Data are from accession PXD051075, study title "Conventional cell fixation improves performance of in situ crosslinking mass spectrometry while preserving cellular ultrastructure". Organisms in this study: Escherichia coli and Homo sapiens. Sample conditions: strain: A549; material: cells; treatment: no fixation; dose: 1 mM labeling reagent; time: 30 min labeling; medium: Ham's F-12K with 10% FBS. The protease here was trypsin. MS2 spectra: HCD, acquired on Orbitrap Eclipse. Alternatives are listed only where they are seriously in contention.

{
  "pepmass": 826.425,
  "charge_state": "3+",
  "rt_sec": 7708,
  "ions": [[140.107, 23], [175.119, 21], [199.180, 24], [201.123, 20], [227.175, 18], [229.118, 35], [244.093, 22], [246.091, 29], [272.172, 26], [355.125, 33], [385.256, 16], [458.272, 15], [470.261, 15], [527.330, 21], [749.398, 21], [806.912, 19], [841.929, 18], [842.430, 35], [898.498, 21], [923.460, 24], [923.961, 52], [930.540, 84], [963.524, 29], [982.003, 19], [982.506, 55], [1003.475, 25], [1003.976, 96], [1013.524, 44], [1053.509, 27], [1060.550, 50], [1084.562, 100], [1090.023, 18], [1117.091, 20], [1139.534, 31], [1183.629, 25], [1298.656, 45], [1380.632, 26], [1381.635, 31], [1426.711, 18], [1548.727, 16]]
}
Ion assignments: y1 +R 175.119, y4 +PSV 458.272, y8 930.540, y17++ 982.003, b2 +MN 246.091
Sequence: MNLGVGAYRDDNGK(+56.03)PYVLPSVR 30%
Neutral mass: 2476.253 Da